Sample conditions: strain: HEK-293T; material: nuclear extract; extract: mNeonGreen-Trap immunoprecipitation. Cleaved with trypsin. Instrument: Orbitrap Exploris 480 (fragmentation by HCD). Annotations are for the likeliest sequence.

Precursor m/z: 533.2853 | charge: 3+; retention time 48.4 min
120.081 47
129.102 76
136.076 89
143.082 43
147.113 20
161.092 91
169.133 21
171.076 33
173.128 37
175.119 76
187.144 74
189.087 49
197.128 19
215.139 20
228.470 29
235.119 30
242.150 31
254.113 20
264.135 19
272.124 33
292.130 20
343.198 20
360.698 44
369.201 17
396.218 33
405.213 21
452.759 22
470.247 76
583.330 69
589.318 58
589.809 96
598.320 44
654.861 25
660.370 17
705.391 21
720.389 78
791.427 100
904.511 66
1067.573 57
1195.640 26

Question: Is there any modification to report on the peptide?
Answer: Nope.

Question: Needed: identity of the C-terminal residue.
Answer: Arginine, R.

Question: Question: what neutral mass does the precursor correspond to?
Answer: Applying (m/z − 1.00728) × 3 yields 1596.834 Da.

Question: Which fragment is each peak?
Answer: y1 +R = 175.119; y3 +GH = 369.201; y4 +T = 470.247; y5 +I = 583.330; y6 +H = 720.389; y6++ = 360.698; y7 +A = 791.427; y7++ = 396.218; y8 +L = 904.511; y8++ = 452.759; y9 +Y = 1067.573; y10 +Q = 1195.640; y10++ = 598.320; y11++ +I = 654.861; y12++ +T = 705.391; b2 +TS = 189.087; y10-H2O++ = 589.318; y10-NH3++ = 589.809; b2-H2O = 171.076; b3-H2O = 272.124; a2 = 161.092; internal-TI-CO = 187.144; internal-TI-H2O = 197.128; internal-TI = 215.139; internal-IQ = 242.150; internal-QY-CO = 264.135; internal-QY = 292.130; internal-TIQ = 343.198; internal-IQY = 405.213; imm(Y) = 136.076

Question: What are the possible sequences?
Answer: TSTIQYLAHITGHR (99%)

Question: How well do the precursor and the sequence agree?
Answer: m/z calculated: 533.2864. Resulting error: -2.0 ppm.

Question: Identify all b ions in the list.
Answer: b2.

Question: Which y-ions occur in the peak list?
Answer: y1, y3, y4, y5, y6, y7, y8, y9, y10, y11 and y12.